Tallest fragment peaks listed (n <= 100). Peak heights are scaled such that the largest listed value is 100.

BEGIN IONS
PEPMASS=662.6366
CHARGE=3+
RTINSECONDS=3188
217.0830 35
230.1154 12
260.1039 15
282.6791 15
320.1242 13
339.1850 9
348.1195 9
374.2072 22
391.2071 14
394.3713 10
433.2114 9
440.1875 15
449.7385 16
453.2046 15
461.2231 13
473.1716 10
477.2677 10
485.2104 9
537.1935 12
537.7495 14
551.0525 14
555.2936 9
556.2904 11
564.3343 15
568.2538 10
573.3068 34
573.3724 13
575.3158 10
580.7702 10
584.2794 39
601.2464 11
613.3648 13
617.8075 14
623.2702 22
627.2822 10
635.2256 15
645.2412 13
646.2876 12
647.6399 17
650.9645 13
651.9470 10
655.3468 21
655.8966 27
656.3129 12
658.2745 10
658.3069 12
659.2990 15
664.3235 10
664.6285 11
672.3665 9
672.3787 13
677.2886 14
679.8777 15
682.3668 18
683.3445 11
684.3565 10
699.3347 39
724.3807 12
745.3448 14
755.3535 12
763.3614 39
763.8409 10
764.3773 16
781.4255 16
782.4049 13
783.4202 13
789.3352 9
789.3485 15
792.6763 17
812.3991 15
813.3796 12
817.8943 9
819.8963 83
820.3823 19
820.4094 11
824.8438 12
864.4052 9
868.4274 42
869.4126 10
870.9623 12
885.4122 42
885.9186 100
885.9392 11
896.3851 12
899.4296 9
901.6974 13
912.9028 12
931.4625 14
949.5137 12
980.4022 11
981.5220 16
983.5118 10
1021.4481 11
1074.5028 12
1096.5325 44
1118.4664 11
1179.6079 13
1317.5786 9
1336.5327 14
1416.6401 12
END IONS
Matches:
* SEMIEYHDISGC[+57.0215]YILR (very strong, 99%)
Modifications: carbamidomethylation on C12
Elemental formula: C86H132N22O28S2
Theoretical neutral mass: 1984.9023 Da
Precursor mass error: -7.2 ppm
Matched intensity: 25%
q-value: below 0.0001
Protein: Bifunctional glutamate/proline--tRNA ligase (EPRS1, P07814)
Protein's organism: Homo sapiens
Measured neutral mass: 1984.888 Da
Marked peaks: b2+ at 217.0830, y4++ at 282.6791, a3+ at 320.1242, b3+ at 348.1195, y6++ at 391.2071, int HDIS at 453.2046, y5+ at 724.3807, y12++ at 763.3614, y6-NH3+ at 764.3773, y13++ at 819.8963, y7+ at 868.4274, y14++ at 885.4122, y8+ at 981.5220, y9+ at 1096.5325, b9+ at 1118.4664

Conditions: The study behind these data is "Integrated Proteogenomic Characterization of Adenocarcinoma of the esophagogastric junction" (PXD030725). The sample was taken from Homo sapiens. For digestion, trypsin was used. Mass spectrometer: autoflex.